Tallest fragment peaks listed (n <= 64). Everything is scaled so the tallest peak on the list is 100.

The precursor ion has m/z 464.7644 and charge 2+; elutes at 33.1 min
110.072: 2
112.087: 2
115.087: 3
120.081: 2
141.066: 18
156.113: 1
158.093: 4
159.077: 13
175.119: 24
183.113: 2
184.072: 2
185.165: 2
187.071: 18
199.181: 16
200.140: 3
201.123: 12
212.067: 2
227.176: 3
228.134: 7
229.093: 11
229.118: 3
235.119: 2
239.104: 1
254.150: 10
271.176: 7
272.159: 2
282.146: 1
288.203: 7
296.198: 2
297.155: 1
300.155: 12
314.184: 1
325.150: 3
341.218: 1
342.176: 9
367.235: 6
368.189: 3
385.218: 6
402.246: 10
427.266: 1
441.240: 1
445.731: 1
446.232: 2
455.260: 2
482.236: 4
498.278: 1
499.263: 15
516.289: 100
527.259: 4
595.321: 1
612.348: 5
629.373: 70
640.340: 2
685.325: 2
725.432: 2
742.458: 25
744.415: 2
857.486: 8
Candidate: ADLINNLR [0.99]
Chemical formula: C39H69N13O13 | Calculated monoisotopic mass: 927.5138 Da | Precursor mass error: +0.5 ppm | Explained intensity: 82% | Backbone bonds with an ion: 7 of 7 | Observed mass: 927.514 Da
Assigned peaks: {"112.087": "R-NH3 immonium", "158.093": "y1-NH3", "159.077": "a2", "175.119": "y1", "187.071": "b2", "199.181": "int(LI-CO)", "200.140": "int(IN-CO)", "201.123": "int(DL-CO)", "227.176": "int(LI)", "228.134": "int(IN)", "229.093": "int(NN)", "229.118": "int(DL)", "271.176": "y2-NH3", "272.159": "a3", "282.146": "b3-H2O", "288.203": "y2", "300.155": "b3", "341.218": "int(LIN)", "342.176": "int(INN)", "385.218": "y3-NH3", "402.246": "y3", "455.260": "int(LINN)", "498.278": "y4-H2O", "499.263": "y4-NH3", "516.289": "y4", "612.348": "y5-NH3", "629.373": "y5", "725.432": "y6-NH3", "742.458": "y6", "857.486": "y7"}

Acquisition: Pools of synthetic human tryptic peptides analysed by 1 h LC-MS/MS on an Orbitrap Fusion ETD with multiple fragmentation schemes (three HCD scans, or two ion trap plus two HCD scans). Fragmentation = HCD. These are synthetic peptides, not a digest.